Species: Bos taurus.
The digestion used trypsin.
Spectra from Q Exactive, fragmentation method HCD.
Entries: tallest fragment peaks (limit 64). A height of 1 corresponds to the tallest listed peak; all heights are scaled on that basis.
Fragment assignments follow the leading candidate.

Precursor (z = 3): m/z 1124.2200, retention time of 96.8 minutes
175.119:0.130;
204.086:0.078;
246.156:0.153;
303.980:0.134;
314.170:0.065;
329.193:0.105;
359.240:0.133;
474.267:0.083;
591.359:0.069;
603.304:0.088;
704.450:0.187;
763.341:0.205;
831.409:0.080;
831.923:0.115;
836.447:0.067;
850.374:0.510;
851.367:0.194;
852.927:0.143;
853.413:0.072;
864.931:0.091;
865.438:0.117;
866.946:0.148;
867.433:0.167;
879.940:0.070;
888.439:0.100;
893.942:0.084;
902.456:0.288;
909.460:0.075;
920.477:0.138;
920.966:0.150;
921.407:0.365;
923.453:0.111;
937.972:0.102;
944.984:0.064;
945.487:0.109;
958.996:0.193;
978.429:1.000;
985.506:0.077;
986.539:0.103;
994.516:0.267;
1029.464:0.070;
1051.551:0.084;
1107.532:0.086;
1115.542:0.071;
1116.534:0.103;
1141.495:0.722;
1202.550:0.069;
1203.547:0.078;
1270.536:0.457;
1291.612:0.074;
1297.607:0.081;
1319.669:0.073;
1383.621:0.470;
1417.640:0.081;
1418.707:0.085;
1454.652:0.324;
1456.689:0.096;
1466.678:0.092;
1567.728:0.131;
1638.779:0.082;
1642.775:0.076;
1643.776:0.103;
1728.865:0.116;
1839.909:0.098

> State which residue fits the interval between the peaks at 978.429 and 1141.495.
A difference of 163.066 is observed; it matches tyrosine (Y), residue mass 163.063.

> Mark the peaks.
175.12	y1
246.16	y2
359.24	y3
474.27	y4
603.30	y5
763.34	y6
850.37	y7
921.41	y8
978.43	y9
1141.50	y10
1270.54	y11
1383.62	y12
1454.65	y13
1567.73	y14
1638.78	y15
591.36	b6
704.45	b7
1319.67	b14
866.95	b18++
902.46	b19++
959.00	b20++
994.52	b21++
893.94	b19-NH3++
985.51	b21-H2O++
314.17	internal ALE

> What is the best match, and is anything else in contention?
VLGAHILGPGAGEM(ox)VNEAALALEYGASC(cam)EDIAR (prob. 0.99)

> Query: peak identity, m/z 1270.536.
m/z 1270.536 is labelled y11, which refers to the last 11 residues (EYGASCEDIAR), charge 1+.

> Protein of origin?
Dihydrolipoyl dehydrogenase, mitochondrial (DLD, F1N206), residues 450 to 482.